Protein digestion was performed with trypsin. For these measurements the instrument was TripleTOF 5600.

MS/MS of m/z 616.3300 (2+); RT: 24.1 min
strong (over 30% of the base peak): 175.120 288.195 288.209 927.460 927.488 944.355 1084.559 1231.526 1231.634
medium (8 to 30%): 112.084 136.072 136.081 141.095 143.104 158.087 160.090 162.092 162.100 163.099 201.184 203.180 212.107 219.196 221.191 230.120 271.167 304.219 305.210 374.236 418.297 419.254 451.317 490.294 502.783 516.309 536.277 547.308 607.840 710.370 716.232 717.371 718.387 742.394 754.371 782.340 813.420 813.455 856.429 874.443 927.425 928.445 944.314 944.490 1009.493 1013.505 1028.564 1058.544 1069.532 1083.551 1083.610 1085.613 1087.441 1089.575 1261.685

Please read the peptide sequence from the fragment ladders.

For the precursor at m/z 616.3300 in charge state 2+, the neutral mass is 1230.645 Da.

Reading the y ions from the C-terminus, with water plus a proton (19.018) as the start:
y1 175.120: +156.102 = R
y 742.394: +567.274 = a gap of unknown composition
y 813.420: +71.026 = A
The last y ion falls 418.23 short of MH+, which corresponds to N with the terminal +304.21

Stepping through the b ions from the N-terminus, beginning from a proton (1.007):
b1 419.254: +418.247 = N with the terminal +304.21
b2 490.294: +71.040 = A
b3 547.308: +57.014 = G
b4 710.370: +163.062 = Y
b6 944.490: +234.120 = maybe A + Y, or F + S, or H + P; order not shown
From the end of the b ladder to the whole peptide (MH+, less water): 269.15 = a gap of unknown composition

From b 944.490, y 175.120 and the neutral mass: 113.05 = L/I

These singly charged ions give only part of the sequence: (itraq8)-NAGY<gap 234.120>LR. L is written for L/I.

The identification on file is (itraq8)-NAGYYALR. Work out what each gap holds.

YA weighs 234.100, for the gap of 234.120.
The peptide's calculated mass is 1230.666 Da.

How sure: 90%
Peaks accounted for:
- y1, 175.120
- b1, 419.254
- b2, 490.294
- b3, 547.308
- b4, 710.370
- y6, 742.394
- y7, 813.420
- b5-17, 856.429
- b6-17, 927.460
- b6, 944.490